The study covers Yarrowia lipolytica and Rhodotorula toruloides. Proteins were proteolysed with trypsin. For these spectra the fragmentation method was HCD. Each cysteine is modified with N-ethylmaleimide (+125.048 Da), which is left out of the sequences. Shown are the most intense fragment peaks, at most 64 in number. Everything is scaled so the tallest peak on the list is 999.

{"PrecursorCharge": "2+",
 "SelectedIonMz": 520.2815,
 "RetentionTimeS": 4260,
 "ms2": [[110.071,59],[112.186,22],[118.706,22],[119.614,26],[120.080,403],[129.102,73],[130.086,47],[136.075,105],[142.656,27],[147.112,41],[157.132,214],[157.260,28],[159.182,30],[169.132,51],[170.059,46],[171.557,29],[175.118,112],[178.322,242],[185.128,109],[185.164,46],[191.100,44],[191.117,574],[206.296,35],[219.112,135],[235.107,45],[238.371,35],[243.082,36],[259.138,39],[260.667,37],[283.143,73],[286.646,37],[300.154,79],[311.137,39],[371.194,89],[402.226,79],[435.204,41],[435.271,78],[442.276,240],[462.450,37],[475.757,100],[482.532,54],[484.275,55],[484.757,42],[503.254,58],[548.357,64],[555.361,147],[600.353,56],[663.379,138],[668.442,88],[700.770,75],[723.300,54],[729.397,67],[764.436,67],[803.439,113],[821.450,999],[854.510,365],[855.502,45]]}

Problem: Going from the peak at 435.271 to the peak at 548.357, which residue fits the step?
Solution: gap=113.086; residue=leucine or isoleucine (L/I); residue mass=113.084

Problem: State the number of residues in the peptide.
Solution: 9 residues in total.

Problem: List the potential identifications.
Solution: AFGTDIFLR 0.99

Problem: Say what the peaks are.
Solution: 821.45 y7; 191.12 a2; 120.08 imm. F; 663.38 y5; 219.11 b2; 803.44 y7-H2O; 175.12 y1; 475.76 y8-H2O^2; 402.23 y7-H2O^2; 435.27 y3; 764.44 y6; 548.36 y4; 484.76 y8^2

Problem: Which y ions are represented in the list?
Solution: y1, y3, y4, y5, y6, y7 and y8.